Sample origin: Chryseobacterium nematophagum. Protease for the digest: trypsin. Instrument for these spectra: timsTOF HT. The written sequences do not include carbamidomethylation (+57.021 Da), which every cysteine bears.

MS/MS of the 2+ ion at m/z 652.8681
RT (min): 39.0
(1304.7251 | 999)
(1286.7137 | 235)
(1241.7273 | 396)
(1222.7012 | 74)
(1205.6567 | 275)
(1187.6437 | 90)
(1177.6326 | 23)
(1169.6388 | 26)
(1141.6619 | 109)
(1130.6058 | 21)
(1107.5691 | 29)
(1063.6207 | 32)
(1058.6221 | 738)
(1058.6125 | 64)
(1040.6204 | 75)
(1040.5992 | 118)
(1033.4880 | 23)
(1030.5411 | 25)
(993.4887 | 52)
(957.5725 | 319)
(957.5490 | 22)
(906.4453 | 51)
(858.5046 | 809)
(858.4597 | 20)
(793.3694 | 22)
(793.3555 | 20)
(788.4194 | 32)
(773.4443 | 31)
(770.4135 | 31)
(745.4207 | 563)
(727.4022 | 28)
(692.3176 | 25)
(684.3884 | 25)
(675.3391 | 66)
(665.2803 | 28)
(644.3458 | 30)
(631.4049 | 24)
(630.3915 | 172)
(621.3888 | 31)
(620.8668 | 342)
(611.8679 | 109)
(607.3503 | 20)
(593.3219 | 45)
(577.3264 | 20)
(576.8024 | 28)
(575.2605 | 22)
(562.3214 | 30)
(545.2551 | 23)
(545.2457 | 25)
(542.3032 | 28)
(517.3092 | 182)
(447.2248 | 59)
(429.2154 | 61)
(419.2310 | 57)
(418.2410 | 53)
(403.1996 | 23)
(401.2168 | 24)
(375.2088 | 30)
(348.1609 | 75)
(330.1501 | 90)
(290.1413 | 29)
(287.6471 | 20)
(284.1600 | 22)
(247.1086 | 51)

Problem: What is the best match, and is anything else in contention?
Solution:
1. VM(+15.99)TVLDIVKDR (secure)

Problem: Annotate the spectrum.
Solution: 247.1086 -> b2, 284.1600 -> b3-CH4SO, 330.1501 -> b3-H2O, 348.1609 -> b3, 401.2168 -> y3-NH3, 418.2410 -> y3, 419.2310 -> a4, 429.2154 -> b4-H2O, 447.2248 -> b4, 517.3092 -> y4, 542.3032 -> b5-H2O, 620.8668 -> precursor-CH4SO++, 630.3915 -> y5, 644.3458 -> precursor-NH3++, 675.3391 -> b6, 727.4022 -> y6-H2O, 745.4207 -> y6, 770.4135 -> b7-H2O, 788.4194 -> b7, 858.5046 -> y7, 957.5725 -> y8, 1040.6204 -> y9-H2O, 1058.6221 -> y9, 1130.6058 -> b10, 1141.6619 -> y10-CH4SO, 1187.6437 -> y10-H2O, 1205.6567 -> y10, 1304.7251 -> precursor

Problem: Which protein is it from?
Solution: GLPGLI family protein (D1631_03430, A0A3M7TBY3), residues 48 to 58 (shared; other genes: 1).

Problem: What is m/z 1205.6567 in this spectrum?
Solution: That's y10 at m/z 1205.6567, in other words the last 10 residues (MTVLDIVKDR), charge 1+.